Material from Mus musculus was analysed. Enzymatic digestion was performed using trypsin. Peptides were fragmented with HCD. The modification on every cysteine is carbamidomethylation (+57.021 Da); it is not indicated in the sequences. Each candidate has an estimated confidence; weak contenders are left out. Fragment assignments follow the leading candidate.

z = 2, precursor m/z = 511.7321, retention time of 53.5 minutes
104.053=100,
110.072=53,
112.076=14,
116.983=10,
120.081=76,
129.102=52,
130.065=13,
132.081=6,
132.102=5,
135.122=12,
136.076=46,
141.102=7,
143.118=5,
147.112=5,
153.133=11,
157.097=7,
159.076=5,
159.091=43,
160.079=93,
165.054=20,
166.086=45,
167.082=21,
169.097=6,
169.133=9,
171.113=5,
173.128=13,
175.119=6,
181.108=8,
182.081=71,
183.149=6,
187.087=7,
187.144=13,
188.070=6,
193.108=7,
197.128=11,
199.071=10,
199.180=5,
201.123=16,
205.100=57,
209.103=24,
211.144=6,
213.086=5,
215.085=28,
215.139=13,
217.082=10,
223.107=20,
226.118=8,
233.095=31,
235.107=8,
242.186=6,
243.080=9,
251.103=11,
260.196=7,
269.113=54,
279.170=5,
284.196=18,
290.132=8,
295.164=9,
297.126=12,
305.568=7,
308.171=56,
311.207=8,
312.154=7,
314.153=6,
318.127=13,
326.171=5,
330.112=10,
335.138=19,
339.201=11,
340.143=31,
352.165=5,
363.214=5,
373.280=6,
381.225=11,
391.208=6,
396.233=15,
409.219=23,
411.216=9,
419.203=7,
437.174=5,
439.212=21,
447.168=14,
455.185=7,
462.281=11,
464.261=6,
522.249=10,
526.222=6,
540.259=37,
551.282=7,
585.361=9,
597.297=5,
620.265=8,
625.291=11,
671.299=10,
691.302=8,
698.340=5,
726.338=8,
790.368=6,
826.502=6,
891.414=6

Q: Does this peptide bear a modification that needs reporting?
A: The answer is no.

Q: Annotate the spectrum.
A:
166.086,y1 +F
352.165,y2 +W
620.265,y4 +HM
691.302,y5 +A
790.368,y6 +V
891.414,y7 +T
233.095,b2 +MT
540.259,b5 +VAH
671.299,b6 +M
215.085,b2-H2O
314.153,b3-H2O
522.249,b5-H2O
205.100,a2
308.171,int VAH
340.143,int AHM
409.219,int TVAH
439.212,int VAHM
455.185,int HMW
526.222,int AHMW
104.053,imm. M
110.072,imm. H
120.081,imm. F
159.091,imm. W

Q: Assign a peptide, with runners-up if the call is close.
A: MTVAHMWF
How sure: high, 99%

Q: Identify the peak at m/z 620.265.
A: At m/z 620.265 the ion is y4, which denotes the last 4 residues (HMWF), charge 1+.

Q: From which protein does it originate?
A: Sodium/potassium-transporting ATPase subunit alpha-1 (Atp1a1, Q8VDN2), residues 386 to 393 (other genes whose proteins hold it: 2).

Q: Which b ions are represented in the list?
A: b2, b5 and b6.

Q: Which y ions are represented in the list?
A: y1, y2, y4, y5, y6 and y7.